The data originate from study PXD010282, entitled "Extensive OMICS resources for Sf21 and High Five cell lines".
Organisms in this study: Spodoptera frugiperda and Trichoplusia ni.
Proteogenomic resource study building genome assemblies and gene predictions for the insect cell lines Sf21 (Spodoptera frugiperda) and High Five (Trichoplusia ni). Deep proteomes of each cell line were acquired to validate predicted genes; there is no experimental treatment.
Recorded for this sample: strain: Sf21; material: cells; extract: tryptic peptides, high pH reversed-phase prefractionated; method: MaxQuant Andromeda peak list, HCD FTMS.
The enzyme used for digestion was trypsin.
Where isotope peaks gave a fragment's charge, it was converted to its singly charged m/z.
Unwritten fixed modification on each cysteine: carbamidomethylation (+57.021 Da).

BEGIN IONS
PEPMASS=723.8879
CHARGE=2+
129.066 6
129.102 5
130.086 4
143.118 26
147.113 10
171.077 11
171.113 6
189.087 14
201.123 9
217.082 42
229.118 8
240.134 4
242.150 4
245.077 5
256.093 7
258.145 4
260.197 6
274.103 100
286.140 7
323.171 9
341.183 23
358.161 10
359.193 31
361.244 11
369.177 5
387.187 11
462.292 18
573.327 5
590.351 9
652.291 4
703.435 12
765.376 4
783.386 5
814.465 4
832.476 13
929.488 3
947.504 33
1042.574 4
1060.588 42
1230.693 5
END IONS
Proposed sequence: TDGILDELQTTLK, 99%
Calculated mass: 1445.7613 Da | Error: -0.1 ppm | Explained intensity: 87% | Residues whose order the peaks leave open: T1-D2
Matched peaks: 129.102: y1-H2O, 130.086: y1-NH3, 143.118: int. GI-CO, 147.113: y1, 171.113: int. GI, 189.087: a2, 201.123: int. LD-CO, 217.082: b2, 229.118: int. LD, 242.150: int. LQ, 245.077: int. DE, 256.093: b3-H2O, 260.197: y2, 274.103: b3, 286.140: int. DGI, 358.161: int. LDE, 359.193: a4, 361.244: y3, 369.177: b4-H2O, 387.187: b4, 462.292: y4, 573.327: y5-NH3, 590.351: y5, 703.435: y6, 814.465: y7-H2O, 832.476: y7, 929.488: y8-H2O, 947.504: y8, 1042.574: y9-H2O, 1060.588: y9, 1230.693: y11